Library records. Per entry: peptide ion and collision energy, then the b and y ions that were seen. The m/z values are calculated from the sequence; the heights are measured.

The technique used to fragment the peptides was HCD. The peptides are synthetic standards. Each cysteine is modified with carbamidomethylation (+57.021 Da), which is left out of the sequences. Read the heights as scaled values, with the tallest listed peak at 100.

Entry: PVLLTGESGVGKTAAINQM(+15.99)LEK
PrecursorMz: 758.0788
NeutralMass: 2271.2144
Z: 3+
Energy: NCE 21
mzs: [1038.554, 925.470, 197.128, 310.213, 982.012, 874.946, 423.297, 524.344, 778.376, 655.869, 781.914, 962.498, 691.388, 891.460, 747.930, 738.398, 953.530, 620.351, 660.353, 1063.562, 1134.582, 147.113, 1088.088, 846.435, 710.408, 1033.535, 276.155, 797.440, 804.951, 581.366, 631.842, 536.275, 569.827, 481.752, 1010.552, 854.462, 664.333, 942.498, 709.887, 567.795]
intensities: [100, 78, 69, 54, 54, 52, 35, 23, 16, 16, 14, 13, 13, 11, 11, 10, 10, 10, 10, 8, 7, 7, 6, 6, 6, 6, 5, 5, 4, 4, 4, 4, 4, 3, 3, 3, 3, 3, 3, 2]
annotation: ["y20(2+)", "y18(2+)", "b2", "b3", "y19(2+)", "y17(2+)", "b4", "b5", "y6", "b14(2+)", "y15(2+)", "y8", "b15(2+)", "y7", "b16(2+)", "y14(2+)", "b10", "b13(2+)", "y12(2+)", "b21(2+)", "y10", "y1", "y21(2+)", "y16(2+)", "b7", "y9", "y2", "b8", "b17(2+)", "b6", "y11(2+)", "y4", "b12(2+)", "y8(2+)", "b11", "b9", "y5", "b19(2+)", "y13(2+)", "y10(2+)"]

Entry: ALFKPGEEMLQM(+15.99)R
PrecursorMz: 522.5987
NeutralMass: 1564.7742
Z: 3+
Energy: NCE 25
mzs: [691.334, 553.752, 450.213, 563.297, 872.451, 185.128, 1106.497, 1003.492, 694.337, 617.800, 282.152, 747.876, 322.154, 347.672, 743.409, 823.380, 436.729, 175.119, 225.610, 332.197, 696.339, 1116.576, 460.292, 502.250, 1009.444, 372.208]
intensities: [100, 30, 26, 26, 22, 22, 19, 13, 11, 11, 7, 6, 6, 5, 4, 3, 3, 2, 2, 1, 1, 1, 1, 1, 1, 1]
annotation: ["y11(2+)", "y9(2+)", "y3", "y4", "b8", "b2", "y9", "b9", "y5", "y10(2+)", "y4(2+)", "y12(2+)", "y2", "y5(2+)", "b7", "y6", "b8(2+)", "y1", "y3(2+)", "b3", "b12(2+)", "b10", "b4", "b9(2+)", "y8", "b7(2+)"]

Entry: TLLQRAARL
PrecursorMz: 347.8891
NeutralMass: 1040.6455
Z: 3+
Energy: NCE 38
mzs: [357.722, 414.264, 430.277, 288.203, 470.806, 359.240, 215.139, 132.102, 293.693, 342.214, 714.437]
intensities: [100, 57, 19, 13, 6, 4, 4, 3, 2, 1, 1]
annotation: ["y6(2+)", "y7(2+)", "y4", "y2", "y8(2+)", "y3", "b2", "y1", "y5(2+)", "b6(2+)", "y6"]

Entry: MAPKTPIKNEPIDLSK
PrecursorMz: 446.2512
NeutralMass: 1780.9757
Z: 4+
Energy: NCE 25
mzs: [462.256, 527.307, 550.986, 604.329, 147.113, 203.085, 234.145, 555.802, 627.359, 347.229, 677.882, 672.393, 718.384, 575.340, 336.700, 418.575, 458.243, 403.222, 915.478, 741.930]
intensities: [100, 60, 49, 39, 37, 28, 26, 25, 25, 20, 20, 18, 14, 14, 13, 8, 7, 7, 6, 6]
annotation: ["y4", "y14(3+)", "y15(3+)", "b11(2+)", "y1", "b2", "y2", "b10(2+)", "y11(2+)", "y3", "y12(2+)", "y6", "b13(2+)", "y5", "y6(2+)", "y11(3+)", "y8(2+)", "b11(3+)", "y8", "y13(2+)"]